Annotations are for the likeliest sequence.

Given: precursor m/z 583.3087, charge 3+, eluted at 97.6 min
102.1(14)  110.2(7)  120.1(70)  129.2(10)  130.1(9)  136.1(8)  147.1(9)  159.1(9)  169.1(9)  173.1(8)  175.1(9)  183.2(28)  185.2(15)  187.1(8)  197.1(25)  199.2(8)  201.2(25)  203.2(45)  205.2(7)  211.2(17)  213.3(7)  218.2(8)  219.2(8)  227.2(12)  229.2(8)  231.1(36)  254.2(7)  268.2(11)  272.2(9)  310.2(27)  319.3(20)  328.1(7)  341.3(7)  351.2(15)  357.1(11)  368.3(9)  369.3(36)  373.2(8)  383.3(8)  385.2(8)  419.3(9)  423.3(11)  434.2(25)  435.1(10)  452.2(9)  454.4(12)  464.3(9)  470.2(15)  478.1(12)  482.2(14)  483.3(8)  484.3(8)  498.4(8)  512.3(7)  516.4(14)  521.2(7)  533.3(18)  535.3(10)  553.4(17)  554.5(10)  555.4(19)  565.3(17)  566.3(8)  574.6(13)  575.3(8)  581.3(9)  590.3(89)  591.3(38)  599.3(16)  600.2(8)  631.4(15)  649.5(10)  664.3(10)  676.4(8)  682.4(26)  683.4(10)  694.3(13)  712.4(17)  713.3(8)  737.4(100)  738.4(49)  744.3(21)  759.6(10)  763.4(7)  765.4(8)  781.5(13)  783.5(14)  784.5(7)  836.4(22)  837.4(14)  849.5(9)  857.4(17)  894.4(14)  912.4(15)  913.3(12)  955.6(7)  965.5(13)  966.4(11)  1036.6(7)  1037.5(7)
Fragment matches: y1 147.1; y2 218.2; y3 319.3; y4 434.2; y5 533.3; y6 590.3; y7 737.4; y7^2+ 369.3; y8 836.4; y9 965.5; y10 1036.6; y11^2+ 575.3; y15^2+ 759.6; b2 231.1; b3 328.1; b6 599.3; b7 712.4; b8 783.5; b9 912.4; b4-18 423.3; b6-18 581.3; b7-18 694.3; b8-18 765.4; b8-18^2+ 383.3; b9-18 894.4; a2 203.2; a5 470.2; imm(F) 120.1; y4 M+1 435.1; y6 M+1 591.3; b6 M+1 600.2; b7 M+1 713.3; y7 M+1 738.4; b8 M+1 784.5; y8 M+1 837.4; y9 M+1 966.4
Peptide: TEPLGTLAEVFGVDTAK, probability 99%
PTMs: none
Monoisotopic mass: 1746.9040 Da
Mass error: +0.2 ppm
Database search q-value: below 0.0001
Protein match: Putative DNA-directed RNA polymerase beta subunit 5 (SPN3US_0241, G5DEY4)
Order not shown by the fragments: T1-E2, L4-T6

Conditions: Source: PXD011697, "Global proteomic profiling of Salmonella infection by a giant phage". Species sampled: Salmonella phage SPN3US. Recorded for this sample: material: cells; medium: M9CA medium with glucose. The proteins were cleaved with trypsin. Analysis was carried out on Orbitrap Fusion Lumos. Fragment masses are of low resolution, good to about 0.5 m/z.